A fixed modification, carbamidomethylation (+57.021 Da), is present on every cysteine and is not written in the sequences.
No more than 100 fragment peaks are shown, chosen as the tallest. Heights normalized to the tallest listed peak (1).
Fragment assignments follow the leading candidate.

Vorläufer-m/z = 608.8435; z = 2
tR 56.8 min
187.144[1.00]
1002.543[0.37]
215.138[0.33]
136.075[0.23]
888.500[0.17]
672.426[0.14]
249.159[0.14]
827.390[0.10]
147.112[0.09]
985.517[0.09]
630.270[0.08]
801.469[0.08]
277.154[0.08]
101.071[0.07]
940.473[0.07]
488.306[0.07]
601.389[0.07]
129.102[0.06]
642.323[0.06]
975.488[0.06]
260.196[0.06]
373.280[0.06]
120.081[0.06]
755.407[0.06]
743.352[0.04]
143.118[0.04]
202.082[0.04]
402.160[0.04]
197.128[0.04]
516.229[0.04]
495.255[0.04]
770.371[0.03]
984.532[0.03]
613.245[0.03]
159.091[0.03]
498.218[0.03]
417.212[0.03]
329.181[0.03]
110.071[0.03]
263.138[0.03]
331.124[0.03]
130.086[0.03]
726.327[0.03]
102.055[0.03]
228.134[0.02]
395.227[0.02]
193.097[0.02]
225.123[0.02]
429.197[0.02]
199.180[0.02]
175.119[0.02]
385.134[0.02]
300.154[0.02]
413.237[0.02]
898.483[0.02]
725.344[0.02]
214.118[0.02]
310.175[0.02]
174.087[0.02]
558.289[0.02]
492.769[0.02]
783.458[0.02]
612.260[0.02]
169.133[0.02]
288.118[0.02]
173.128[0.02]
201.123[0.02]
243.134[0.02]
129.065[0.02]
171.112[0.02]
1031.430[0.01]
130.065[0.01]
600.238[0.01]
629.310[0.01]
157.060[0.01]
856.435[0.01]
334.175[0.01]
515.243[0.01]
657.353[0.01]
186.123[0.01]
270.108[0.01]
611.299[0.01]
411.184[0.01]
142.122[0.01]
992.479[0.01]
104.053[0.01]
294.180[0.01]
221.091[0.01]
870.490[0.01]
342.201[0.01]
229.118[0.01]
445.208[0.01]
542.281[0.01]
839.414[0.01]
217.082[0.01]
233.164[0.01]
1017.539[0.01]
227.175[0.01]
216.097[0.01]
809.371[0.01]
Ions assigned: 102.055 (Imm-E), 129.102 (y1-H2O), 130.086 (y1-NH3), 147.112 (y1), 174.087 (int(NS-CO)), 187.144 (a2), 197.128 (b2-H2O), 199.180 (int(IL-CO)), 201.123 (int(LD-CO)), 202.082 (int(NS)), 215.138 (b2), 217.082 (int(SE)), 227.175 (int(IL)), 228.134 (int(LN)), 229.118 (int(LD)), 260.196 (y2), 270.108 (int(SEA-H2O)), 288.118 (int(SEA)), 300.154 (int(ALD)), 329.181 (b3), 331.124 (int(NSE)), 342.201 (int(LDI)), 373.280 (y3), 402.160 (int(NSEA)), 413.237 (int(ALDI)), 429.197 (int(EALD)), 488.306 (y4), 492.769 (y9-H2O++), 601.389 (y5), 672.426 (y6), 783.458 (y7-H2O), 801.469 (y7), 870.490 (y8-H2O), 888.500 (y8), 984.532 (y9-H2O), 985.517 (y9-NH3), 1002.543 (y9)
Possible peptides:
#1 TLNSEALDILK [99%]
Modifications: none; Elemental formula: C53H93N13O19; Calculated monoisotopic mass: 1215.6711 Da; Precursor error: +1.1 ppm; Matched intensity: 61%; Cleavages seen: 9 of 10; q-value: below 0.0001; Source protein: Trifunctional enzyme subunit alpha, mitochondrial (LOC116304116, A0A6P8ITU5); Location: 655-665

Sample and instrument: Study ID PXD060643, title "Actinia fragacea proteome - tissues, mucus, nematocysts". Sample species: Actinia fragacea. The sample: material: nematocysts; extract: SDT buffer protein extract, trypsin digest. Cleaved with trypsin. Instrument used: Q Exactive HF.